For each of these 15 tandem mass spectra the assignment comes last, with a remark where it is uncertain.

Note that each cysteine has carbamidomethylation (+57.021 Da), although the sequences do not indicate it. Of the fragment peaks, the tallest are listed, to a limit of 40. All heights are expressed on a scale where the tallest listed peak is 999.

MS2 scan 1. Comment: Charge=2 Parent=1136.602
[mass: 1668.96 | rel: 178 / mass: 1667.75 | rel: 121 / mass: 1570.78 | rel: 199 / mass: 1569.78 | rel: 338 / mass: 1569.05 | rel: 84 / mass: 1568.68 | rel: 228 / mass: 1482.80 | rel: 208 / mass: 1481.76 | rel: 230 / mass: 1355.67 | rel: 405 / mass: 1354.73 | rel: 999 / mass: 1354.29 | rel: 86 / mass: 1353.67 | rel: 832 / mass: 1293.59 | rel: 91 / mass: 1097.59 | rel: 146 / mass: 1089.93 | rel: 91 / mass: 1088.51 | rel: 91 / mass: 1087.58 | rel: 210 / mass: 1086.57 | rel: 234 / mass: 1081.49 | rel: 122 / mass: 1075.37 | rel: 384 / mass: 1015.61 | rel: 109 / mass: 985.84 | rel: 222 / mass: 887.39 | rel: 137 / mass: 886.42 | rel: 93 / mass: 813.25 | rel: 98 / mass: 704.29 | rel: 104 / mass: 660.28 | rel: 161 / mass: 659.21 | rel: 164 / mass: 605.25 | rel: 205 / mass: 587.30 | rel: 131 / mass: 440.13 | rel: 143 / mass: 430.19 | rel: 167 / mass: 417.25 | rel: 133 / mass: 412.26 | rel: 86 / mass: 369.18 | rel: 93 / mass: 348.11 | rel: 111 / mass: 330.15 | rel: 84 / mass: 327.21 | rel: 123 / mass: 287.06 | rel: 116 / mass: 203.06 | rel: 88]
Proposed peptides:
* AADSLFVSQPAVSLQVQNLER	90%
Modifications: none
Formula: C99H162N28O33
Backbone bonds with an ion: 8 of 20
Measured neutral mass: 2271.189 Da
Annotated peaks: y2-NH3 287.06; b4-H2O 327.21; y3 417.25; a5 430.19; b5-H2O 440.13; b6-H2O 587.30; b6 605.25; y5 659.21; b7 704.29; y7 886.42; y9 1086.57; y12 1353.67; y13 1481.76; y13 13C 1482.80; y14 1568.68; y15 1667.75

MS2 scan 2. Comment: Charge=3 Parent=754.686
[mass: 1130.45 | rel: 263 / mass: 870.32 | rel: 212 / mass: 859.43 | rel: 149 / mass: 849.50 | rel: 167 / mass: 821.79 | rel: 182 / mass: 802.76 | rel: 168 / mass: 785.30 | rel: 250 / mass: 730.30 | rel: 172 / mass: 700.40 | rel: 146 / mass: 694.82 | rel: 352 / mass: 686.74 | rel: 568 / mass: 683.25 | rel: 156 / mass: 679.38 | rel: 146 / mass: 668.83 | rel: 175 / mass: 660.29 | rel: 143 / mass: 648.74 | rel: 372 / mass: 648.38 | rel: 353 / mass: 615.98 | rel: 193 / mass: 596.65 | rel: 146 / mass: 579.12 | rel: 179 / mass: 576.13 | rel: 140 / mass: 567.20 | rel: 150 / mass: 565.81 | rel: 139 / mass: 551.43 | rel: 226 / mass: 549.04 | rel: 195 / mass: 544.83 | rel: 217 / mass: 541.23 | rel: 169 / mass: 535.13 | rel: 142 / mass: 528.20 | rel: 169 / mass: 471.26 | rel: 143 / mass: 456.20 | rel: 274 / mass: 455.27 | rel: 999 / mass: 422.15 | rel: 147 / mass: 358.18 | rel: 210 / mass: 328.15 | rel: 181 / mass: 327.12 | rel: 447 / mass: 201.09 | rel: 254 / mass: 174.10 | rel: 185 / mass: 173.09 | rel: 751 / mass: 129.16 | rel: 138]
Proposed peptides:
* TVETNLSFNNHNSDAYPPNK	90%
Modifications: none
Formula: C97H144N28O35
Backbone bonds with an ion: 7 of 19
Measured neutral mass: 2261.036 Da
Annotated peaks: y1-H2O 129.16; a2 173.09; b2 201.09; y3 358.18; y4 455.27; y4 13C 456.20; b5-NH3 528.20; b12^2 686.74; b13^2 730.30; y14^2 802.76; y15^2 859.43

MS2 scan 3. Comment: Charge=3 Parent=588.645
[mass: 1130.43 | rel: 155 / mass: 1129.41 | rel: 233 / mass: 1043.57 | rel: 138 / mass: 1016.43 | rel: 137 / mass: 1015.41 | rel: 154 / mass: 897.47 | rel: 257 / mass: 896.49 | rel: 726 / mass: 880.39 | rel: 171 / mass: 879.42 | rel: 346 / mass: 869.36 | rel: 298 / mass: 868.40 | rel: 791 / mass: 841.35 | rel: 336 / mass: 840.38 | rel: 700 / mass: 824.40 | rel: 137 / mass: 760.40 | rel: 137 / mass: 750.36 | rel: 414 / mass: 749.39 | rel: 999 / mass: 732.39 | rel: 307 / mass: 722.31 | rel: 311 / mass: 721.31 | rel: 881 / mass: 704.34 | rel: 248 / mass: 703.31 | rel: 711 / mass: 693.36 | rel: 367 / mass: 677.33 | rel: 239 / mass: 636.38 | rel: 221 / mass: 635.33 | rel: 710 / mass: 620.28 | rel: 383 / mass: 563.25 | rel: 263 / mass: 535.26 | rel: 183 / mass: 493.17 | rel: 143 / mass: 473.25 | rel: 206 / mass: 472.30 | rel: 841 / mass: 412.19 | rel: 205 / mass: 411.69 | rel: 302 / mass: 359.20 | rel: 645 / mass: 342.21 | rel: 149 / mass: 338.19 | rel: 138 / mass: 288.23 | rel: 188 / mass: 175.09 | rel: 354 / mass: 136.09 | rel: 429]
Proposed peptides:
* RGVSYGTFFNYIALR	99%
Modifications: none
Formula: C83H122N22O21
Backbone bonds with an ion: 10 of 14
Measured neutral mass: 1762.913 Da
Annotated peaks: imm Y 136.09; y1 175.09; y2 288.23; y3-NH3 342.21; y3 359.20; y4 472.30; y4 13C 473.25; a5 535.26; b5 563.25; b6 620.28; y5 635.33; y5 13C 636.38; b12^2 703.31; b7 721.31; b7 13C 722.31; y6-NH3 732.39; y6 749.39; y6 13C 750.36; b8 868.40; b8 13C 869.36; y7 896.49; y7 13C 897.47; b9 1015.41; y8 1043.57; b10 1129.41; b10 13C 1130.43

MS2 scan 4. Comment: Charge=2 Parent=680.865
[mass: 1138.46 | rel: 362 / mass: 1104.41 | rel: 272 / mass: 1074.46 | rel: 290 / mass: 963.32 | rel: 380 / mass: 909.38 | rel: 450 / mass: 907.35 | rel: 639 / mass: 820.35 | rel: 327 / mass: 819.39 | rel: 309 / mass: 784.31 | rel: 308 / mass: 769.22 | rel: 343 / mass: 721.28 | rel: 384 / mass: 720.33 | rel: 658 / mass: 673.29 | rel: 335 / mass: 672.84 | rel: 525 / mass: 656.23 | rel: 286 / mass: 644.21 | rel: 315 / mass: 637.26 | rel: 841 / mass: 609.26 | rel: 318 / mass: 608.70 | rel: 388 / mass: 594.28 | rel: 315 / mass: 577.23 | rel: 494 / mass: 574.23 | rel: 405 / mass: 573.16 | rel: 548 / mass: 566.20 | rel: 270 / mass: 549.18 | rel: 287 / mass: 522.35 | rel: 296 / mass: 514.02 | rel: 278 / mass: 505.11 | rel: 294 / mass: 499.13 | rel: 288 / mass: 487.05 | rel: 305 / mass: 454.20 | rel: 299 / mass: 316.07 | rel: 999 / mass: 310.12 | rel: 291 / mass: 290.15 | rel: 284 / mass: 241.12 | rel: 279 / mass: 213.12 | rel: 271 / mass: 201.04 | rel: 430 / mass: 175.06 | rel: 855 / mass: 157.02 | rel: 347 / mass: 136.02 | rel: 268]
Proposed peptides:
* RTPEVIFVEDR	60%
* anything else	40%
Measured neutral mass: 1359.715 Da
Annotated peaks: y1-H2O 157.02; y1 175.06; b2-NH3 241.12; y2 290.15; b5-NH3 566.20

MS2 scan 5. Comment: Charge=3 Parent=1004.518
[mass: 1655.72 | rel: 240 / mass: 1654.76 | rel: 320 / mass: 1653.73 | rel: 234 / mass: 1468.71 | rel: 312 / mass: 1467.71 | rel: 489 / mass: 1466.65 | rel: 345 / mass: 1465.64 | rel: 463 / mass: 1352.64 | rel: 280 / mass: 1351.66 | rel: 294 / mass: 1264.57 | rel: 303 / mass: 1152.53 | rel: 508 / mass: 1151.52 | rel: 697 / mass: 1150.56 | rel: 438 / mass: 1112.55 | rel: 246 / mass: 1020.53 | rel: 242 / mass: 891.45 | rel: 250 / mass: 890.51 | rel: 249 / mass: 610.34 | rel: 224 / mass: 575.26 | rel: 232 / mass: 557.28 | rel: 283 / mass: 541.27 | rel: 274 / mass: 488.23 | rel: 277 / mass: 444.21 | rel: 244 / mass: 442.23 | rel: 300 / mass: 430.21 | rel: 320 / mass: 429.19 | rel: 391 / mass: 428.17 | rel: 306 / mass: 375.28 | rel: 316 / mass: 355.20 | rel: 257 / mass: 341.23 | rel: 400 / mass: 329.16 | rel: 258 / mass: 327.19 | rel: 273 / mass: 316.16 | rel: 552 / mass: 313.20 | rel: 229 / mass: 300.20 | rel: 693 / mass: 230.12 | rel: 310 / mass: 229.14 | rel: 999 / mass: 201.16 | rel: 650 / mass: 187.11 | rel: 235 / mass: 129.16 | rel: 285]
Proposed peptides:
* VEAAGIQTGAFLAEPFDHLINELAEKDI	90%
Modifications: none
Formula: C136H211N33O44
Backbone bonds with an ion: 7 of 27
Measured neutral mass: 3010.532 Da
Annotated peaks: a2 201.16; b2 229.14; b3 300.20; y3 375.28; b5 428.17; b6 541.27; y5-H2O 557.28; y5 575.26; y20-H2O^2 1112.55; y14 1653.73

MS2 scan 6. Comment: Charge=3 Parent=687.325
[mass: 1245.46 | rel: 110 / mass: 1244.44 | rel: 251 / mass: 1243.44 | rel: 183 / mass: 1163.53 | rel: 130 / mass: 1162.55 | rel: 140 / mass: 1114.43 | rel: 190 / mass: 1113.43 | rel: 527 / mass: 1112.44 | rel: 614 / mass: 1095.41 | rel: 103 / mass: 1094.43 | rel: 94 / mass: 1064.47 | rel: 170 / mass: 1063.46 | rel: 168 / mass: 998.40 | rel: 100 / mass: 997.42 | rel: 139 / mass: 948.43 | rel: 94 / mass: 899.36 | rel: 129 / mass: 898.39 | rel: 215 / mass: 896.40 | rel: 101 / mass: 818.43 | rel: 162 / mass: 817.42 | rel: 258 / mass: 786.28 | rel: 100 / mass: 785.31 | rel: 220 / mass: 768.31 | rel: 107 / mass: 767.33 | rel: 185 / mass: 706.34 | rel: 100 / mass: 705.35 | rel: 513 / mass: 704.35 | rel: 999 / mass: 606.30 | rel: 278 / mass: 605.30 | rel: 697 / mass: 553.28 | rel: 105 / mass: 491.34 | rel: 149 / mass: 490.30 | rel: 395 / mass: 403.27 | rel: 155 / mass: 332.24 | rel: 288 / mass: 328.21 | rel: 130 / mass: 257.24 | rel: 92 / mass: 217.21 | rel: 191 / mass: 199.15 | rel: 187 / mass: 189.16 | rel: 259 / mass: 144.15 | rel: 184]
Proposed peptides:
* DTETSNHLVDMIVDSAGQK	99%
Modifications: none
Formula: C84H138N24O34S
Backbone bonds with an ion: 11 of 18
Measured neutral mass: 2058.953 Da
Annotated peaks: a2 189.16; b2-H2O 199.15; b2 217.21; y2-H2O 257.24; y3 332.24; y4 403.27; y5 490.30; y5 13C 491.34; y6 605.30; y6 13C 606.30; y7 704.35; y7 13C 705.35; b7-H2O 767.33; b7 785.31; b7 13C 786.28; y8 817.42; y8 13C 818.43; b8 898.39; b8 13C 899.36; y9 or b18-H2O^2 948.43; b9 997.42; b9 13C 998.40; y10 1063.46; b10-H2O 1094.43; b10-NH3 1095.41; b10 1112.44; b10 13C 1113.43; y11 1162.55; y11 13C 1163.53; b11 1243.44

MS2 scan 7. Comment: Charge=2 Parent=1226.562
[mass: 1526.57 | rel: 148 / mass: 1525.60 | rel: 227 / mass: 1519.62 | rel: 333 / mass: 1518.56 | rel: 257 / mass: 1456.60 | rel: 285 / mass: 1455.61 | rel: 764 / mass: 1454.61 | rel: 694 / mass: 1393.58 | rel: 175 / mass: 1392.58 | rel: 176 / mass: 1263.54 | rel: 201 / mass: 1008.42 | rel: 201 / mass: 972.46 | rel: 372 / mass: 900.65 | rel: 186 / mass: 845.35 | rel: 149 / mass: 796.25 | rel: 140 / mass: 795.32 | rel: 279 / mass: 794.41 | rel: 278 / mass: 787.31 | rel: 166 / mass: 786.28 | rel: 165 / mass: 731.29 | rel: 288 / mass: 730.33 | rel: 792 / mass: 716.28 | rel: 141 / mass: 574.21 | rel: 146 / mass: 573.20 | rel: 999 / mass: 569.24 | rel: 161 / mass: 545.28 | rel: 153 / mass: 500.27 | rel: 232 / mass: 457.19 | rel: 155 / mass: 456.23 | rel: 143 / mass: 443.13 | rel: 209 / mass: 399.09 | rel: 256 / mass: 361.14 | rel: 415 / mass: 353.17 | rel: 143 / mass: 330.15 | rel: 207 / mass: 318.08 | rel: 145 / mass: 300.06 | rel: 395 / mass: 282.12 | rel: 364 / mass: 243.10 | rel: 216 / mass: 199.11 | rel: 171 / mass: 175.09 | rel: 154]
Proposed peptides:
* DTTVGLEFAPTTFYDGQGM[+15.9949]MVR	55%
* DTTVGLEFAPTTFYDGQGMM[+15.9949]VR	35%
Measured neutral mass: 2451.109 Da
Annotated peaks for the leading candidate: y1 175.09; b2-H2O 199.11; b3-H2O 300.06; b3 318.08; b4-H2O 399.09; b5-H2O 456.23; b6-H2O 569.24; b7 716.28; y7 794.41; y14^2 795.32; b8-H2O 845.35; y13 1518.56; b14-H2O 1525.60; b14-H2O 13C 1526.57

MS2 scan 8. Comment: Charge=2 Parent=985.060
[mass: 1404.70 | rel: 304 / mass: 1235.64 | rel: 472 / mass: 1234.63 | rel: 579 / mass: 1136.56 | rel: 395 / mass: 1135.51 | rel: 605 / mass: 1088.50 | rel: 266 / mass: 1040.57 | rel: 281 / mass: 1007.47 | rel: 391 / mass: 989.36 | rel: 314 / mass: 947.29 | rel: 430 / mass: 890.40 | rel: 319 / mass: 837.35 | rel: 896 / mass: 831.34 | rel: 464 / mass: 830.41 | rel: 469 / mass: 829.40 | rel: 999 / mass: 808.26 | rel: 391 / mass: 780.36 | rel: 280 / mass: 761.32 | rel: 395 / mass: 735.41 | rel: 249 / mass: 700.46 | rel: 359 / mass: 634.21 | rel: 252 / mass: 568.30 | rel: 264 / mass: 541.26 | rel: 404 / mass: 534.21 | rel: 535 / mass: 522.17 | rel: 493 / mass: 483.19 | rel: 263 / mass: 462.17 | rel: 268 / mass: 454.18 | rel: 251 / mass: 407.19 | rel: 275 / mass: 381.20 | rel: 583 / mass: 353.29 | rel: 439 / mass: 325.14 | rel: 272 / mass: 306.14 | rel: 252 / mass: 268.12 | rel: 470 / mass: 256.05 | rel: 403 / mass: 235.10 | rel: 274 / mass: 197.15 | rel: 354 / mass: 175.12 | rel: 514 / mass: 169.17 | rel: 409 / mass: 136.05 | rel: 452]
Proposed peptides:
* SAPVPIGIVGASGYGGVQLVK	90%
Modifications: none
Formula: C90H149N23O26
Backbone bonds with an ion: 6 of 20
Measured neutral mass: 1968.105 Da
Annotated peaks: imm Y 136.05; b3 256.05; y5-H2O or y12^2 568.30; y7 700.46; b8 735.41; y10 1007.47; b13-H2O 1088.50; y12 1135.51; y12 13C 1136.56; y13 1234.63; y13 13C 1235.64; y15 1404.70

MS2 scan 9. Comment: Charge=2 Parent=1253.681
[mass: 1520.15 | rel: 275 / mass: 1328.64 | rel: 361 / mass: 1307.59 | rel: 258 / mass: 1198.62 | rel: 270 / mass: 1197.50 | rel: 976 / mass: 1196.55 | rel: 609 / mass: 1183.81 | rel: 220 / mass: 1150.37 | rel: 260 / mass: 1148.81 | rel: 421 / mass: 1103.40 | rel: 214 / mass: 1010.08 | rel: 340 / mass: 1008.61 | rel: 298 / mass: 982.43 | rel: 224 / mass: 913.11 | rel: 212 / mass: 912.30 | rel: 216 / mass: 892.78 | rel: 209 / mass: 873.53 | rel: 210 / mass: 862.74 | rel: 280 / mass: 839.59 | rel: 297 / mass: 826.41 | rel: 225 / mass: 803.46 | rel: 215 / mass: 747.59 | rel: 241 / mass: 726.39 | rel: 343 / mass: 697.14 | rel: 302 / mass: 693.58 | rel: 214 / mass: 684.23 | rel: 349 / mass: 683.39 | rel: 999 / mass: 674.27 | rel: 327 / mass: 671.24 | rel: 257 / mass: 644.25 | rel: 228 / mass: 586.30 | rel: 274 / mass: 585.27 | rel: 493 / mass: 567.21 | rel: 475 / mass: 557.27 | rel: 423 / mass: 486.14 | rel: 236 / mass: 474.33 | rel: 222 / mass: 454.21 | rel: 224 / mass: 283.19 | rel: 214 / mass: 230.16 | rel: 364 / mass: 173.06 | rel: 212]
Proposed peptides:
* ELTQIIQDLQQPSTEVPLGQLR	60%
* anything else	40%
Measured neutral mass: 2505.347 Da
Annotated peaks: b4-H2O 454.21; a5 557.27; b5-H2O 567.21; b5 585.27; y6 683.39; y6 13C 684.23; b7 826.41; y11 1196.55; y12-NH3 1307.59

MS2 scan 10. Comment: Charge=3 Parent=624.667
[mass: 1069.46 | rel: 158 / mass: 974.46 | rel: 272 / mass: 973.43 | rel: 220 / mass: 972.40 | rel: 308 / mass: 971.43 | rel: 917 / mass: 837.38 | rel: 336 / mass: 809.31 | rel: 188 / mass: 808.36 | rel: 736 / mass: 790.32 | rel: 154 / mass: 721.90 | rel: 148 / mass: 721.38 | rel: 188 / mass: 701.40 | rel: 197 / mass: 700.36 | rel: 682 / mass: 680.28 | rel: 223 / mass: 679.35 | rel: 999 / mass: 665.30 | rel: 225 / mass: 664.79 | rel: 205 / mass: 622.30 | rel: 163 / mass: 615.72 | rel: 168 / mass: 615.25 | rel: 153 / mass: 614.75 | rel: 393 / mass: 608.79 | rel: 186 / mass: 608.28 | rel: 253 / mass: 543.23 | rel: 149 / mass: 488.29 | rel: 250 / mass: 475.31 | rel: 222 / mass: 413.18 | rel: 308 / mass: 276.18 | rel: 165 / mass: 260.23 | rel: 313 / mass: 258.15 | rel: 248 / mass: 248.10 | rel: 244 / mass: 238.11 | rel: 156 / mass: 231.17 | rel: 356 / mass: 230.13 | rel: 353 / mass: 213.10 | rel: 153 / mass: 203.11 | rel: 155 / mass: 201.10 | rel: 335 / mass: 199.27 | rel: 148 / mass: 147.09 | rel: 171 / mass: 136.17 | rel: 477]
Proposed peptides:
* ETAEIILQHHPDVELK	99%
Modifications: none
Formula: C83H134N22O27
Backbone bonds with an ion: 10 of 15
Measured neutral mass: 1870.979 Da
Annotated peaks: y1 147.09; a2 203.11; b2-H2O 213.10; b2 231.17; y2 260.23; b4-H2O 413.18; y4 488.29; y9-NH3^2 or y9-H2O^2 543.23; y10^2 608.28; y11^2 665.30; y6 700.36; y6 13C 701.40; y12^2 721.38; y7 837.38; y8 974.46

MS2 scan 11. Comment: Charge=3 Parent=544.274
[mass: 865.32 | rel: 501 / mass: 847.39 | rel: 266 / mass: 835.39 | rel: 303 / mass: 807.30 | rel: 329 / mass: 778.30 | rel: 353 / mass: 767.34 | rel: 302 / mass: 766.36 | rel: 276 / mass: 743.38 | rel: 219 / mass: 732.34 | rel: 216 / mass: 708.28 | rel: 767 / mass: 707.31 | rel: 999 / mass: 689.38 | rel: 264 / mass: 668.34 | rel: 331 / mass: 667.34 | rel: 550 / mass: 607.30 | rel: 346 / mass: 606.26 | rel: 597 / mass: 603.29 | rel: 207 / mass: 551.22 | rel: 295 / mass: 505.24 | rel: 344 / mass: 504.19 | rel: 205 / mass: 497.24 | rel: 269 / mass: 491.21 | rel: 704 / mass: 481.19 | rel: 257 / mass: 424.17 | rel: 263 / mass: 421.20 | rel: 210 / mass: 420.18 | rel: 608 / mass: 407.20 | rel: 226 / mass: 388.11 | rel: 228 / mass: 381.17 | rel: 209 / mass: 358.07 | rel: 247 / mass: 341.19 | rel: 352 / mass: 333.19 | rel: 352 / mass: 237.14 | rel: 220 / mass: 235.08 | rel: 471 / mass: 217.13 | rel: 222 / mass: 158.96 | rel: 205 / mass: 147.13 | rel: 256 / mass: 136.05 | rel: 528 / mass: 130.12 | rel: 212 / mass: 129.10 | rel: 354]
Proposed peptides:
* YPHVIGVSATDASGEK	99%
Modifications: none
Formula: C71H111N19O25
Backbone bonds with an ion: 10 of 15
Measured neutral mass: 1629.800 Da
Annotated peaks: y1-H2O 129.10; imm Y 136.05; y1 147.13; y3 333.19; y4 420.18; y4 13C 421.20; y9-H2O^2 424.17; y5 491.21; b4 497.24; b10-H2O^2 504.19; y6 606.26; b6 667.34; y7-H2O 689.38; y7 707.31; b7 766.36; y8 778.30; y9-H2O 847.39; y9 865.32

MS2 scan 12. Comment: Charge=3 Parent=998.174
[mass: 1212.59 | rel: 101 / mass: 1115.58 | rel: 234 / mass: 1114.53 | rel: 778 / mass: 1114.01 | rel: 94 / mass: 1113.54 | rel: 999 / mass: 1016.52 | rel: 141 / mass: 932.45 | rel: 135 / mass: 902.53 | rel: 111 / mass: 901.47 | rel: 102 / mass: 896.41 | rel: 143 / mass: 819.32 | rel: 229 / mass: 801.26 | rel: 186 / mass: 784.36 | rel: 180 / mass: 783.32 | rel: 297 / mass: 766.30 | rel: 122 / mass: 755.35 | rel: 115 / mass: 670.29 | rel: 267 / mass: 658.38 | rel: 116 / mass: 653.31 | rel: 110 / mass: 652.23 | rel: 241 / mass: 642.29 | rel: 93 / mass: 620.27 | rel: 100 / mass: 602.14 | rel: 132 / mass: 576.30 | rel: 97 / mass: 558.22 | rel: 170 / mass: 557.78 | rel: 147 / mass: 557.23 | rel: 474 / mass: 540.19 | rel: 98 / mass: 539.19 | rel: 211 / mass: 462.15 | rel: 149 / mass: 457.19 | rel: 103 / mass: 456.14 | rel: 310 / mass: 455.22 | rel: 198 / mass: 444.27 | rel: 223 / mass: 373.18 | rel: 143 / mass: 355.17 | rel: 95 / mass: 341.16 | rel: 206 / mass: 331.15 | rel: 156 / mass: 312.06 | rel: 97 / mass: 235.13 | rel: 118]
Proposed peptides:
* EDIDFQALGVDTITDFVPDQDTIILAK	90%
Modifications: none
Formula: C134H210N30O47
Backbone bonds with an ion: 10 of 26
Measured neutral mass: 2991.500 Da
Annotated peaks: y3 331.15; y4 444.27; b4-H2O 455.22; b4-NH3 456.14; b4-NH3 13C 457.19; y5 or y10^2 557.23; b5 620.27; y6 658.38; y7-H2O 755.35; b7-H2O 801.26; b7 819.32; y8 901.47; b8 932.45; y9 1016.52; y10 1113.54; y21-H2O^2 1114.01; y11 1212.59

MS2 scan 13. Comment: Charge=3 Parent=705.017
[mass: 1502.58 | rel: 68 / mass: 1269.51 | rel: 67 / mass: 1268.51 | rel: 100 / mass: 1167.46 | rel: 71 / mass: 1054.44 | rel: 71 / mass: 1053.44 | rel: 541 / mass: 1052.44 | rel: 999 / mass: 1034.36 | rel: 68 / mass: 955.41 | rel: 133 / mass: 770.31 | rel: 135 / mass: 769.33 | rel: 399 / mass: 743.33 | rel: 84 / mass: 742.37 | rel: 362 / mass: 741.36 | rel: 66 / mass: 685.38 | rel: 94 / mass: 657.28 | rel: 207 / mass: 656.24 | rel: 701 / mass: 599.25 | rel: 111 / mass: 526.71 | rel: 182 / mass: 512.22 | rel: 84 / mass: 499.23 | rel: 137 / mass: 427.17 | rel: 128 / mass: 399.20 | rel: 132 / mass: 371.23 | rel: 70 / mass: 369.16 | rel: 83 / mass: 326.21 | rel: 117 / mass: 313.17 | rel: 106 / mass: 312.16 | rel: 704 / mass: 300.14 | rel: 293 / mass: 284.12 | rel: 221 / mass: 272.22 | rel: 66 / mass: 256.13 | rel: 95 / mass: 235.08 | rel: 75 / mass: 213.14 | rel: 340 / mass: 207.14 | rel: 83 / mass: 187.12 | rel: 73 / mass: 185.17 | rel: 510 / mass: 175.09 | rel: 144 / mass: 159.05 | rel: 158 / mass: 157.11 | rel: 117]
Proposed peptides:
* LVLADVSFTDPWIGGDDHR	99%
Modifications: none
Formula: C95H141N25O30
Backbone bonds with an ion: 14 of 18
Measured neutral mass: 2112.029 Da
Annotated peaks: y1-H2O 157.11; imm W 159.05; y1 175.09; a2 185.17; b2 213.14; y5^2 300.14; y2 312.16; b3 326.21; a4 369.16; y3 427.17; b5 512.22; y9^2 526.71; y5 599.25; y6 656.24; y6 13C 657.28; y7 769.33; y7 13C 770.31; y8 955.41; y9-H2O 1034.36; y9 1052.44; y9 13C 1053.44; y10 1167.46; y11 1268.51; y11 13C 1269.51; y13 1502.58

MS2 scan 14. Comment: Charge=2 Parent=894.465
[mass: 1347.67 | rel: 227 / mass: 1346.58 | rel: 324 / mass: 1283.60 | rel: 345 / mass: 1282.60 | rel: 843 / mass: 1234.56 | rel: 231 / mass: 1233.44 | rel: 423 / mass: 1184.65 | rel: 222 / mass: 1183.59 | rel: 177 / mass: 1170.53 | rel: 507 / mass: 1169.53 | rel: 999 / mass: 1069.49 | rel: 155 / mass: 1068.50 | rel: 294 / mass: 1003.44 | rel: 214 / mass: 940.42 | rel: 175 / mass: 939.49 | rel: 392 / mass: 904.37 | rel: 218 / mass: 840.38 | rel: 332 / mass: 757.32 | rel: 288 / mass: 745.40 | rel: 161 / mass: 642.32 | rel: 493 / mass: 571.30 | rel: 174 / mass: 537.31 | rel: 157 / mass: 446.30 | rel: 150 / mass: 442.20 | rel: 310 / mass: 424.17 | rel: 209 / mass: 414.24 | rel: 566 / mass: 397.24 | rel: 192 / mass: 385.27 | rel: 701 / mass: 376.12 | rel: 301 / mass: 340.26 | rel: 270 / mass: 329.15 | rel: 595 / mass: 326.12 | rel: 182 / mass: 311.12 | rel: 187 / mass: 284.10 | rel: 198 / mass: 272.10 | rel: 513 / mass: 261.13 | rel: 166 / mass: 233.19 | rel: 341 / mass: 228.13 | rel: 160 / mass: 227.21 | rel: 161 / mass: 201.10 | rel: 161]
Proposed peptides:
* TGLGIITEVM[+15.9949]DAADLPR	99%
Modifications: oxidation on M10
Formula: C76H130N20O27S
Backbone bonds with an ion: 9 of 16
Measured neutral mass: 1786.915 Da
Annotated peaks: y2 or b3 272.10; b4-H2O 311.12; b4 329.15; y3 385.27; a5 414.24; b5-H2O 424.17; b5 442.20; b6-H2O 537.31; y5 571.30; y6 642.32; y7 757.32; y8 904.37; y9 1003.44; y11 1233.44; y11 13C 1234.56; y12 1346.58; y12 13C 1347.67

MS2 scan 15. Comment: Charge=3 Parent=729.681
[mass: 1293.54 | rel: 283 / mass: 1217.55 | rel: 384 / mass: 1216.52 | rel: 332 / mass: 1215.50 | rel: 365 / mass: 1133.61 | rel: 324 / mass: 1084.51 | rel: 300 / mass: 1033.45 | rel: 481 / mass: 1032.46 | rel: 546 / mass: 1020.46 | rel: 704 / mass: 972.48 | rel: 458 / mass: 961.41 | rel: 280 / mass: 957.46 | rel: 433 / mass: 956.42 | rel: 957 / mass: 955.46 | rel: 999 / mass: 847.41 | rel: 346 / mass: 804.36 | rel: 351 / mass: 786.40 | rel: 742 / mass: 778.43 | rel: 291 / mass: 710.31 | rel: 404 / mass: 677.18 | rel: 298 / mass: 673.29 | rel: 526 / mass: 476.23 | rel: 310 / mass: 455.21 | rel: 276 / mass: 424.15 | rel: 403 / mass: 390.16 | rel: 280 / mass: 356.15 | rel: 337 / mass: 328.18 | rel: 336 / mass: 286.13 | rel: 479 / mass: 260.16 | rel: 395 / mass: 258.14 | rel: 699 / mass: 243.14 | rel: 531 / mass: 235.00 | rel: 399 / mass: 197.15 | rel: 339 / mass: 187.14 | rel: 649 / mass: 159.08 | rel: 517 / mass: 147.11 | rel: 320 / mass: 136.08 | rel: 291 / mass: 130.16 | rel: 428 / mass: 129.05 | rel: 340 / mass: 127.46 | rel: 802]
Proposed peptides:
* VWSM[+15.9949]VM[+15.9949]EFLANHSFSELK	90%
Modifications: oxidation on M4 and oxidation on M6
Formula: C99H147N23O29S2
Backbone bonds with an ion: 8 of 17
Measured neutral mass: 2186.021 Da
Annotated peaks: y1-H2O 129.05; y1 147.11; imm W 159.08; a2 258.14; y2 260.16; b2 286.13; y7^2 424.15; y4 476.23; y6 710.31; y7 847.41; y8 961.41; y9 1032.46

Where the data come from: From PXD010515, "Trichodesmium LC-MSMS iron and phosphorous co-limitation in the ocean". This one is from Trichodesmium erythraeum IMS101. The sample: strain: IMS101. For digestion, trypsin was used. These spectra were measured on Orbitrap Fusion. Expect fragment mass errors of up to 0.5 m/z.